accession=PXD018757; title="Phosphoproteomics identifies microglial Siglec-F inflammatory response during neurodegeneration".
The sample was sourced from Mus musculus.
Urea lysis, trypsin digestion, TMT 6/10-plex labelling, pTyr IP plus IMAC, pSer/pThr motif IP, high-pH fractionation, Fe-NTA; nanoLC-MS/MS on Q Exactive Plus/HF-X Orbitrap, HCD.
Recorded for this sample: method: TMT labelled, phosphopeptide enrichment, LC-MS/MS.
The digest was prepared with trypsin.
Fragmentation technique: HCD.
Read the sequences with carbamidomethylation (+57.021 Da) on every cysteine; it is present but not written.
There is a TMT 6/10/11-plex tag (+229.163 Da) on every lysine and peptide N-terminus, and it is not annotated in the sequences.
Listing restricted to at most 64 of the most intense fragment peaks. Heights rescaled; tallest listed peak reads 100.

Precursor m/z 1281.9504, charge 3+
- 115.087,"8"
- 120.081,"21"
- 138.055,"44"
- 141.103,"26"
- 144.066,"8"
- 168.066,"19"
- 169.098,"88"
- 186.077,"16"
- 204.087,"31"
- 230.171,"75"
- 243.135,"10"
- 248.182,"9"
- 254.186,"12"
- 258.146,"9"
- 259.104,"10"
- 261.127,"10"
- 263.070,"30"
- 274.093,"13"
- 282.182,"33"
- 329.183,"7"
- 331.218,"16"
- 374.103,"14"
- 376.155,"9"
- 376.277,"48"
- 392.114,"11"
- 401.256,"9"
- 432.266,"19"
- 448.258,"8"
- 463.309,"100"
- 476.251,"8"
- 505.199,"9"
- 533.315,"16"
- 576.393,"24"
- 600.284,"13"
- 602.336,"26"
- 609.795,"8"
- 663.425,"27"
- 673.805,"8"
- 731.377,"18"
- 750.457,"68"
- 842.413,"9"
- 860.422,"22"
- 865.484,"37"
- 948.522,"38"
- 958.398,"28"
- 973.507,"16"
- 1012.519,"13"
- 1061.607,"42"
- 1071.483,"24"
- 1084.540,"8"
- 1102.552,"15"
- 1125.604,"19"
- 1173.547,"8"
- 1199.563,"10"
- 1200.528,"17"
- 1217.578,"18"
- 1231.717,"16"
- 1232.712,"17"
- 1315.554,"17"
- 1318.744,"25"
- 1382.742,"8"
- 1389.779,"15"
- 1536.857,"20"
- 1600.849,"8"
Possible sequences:
#1 TTTS(+79.97)EELEDM(+15.99)LESGNPAIFASGIIM(+15.99)DSSISK (confidence 95%)
Elemental formula: C154[13C]8H266N35[15N]2O63PS2
Theoretical neutral mass: 3842.8136 Da
Cleavages seen: 17 of 30
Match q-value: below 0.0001
Protein match: Syntaxin-1A (Stx1a, O35526)
Protein positions: 159-189
Peak assignments:
120.081 → immonium F
141.103 → internal PA-CO
169.098 → internal PA
230.171 → tag ion
243.135 → internal EL
258.146 → internal SGI
259.104 → internal SGN
261.127 → internal M(+15.99)L
263.070 → internal DM(+15.99)
282.182 → internal PAI
329.183 → internal ASGI
331.218 → b1
374.103 → internal EDM(+15.99)-H2O
376.155 → internal DM(+15.99)L
376.277 → y1
392.114 → internal EDM(+15.99)
432.266 → b2
463.309 → y2
505.199 → internal LEDM(+15.99)
533.315 → b3
576.393 → y3
602.336 → b4-H3PO4
663.425 → y4
731.377 → b5-H3PO4
750.457 → y5
860.422 → b6-H3PO4
865.484 → y6
948.522 → y7-CH4SO
958.398 → b6
973.507 → b7-H3PO4
1012.519 → y7
1061.607 → y8-CH4SO
1071.483 → b7
1102.552 → b8-H3PO4
1125.604 → y8
1200.528 → b8
1217.578 → b9-H3PO4
1231.717 → y10-CH4SO
1232.712 → y10-CH4SO M+1
1315.554 → b9
1318.744 → y11-CH4SO
1382.742 → y11
1389.779 → y12-CH4SO
1536.857 → y13-CH4SO
1600.849 → y13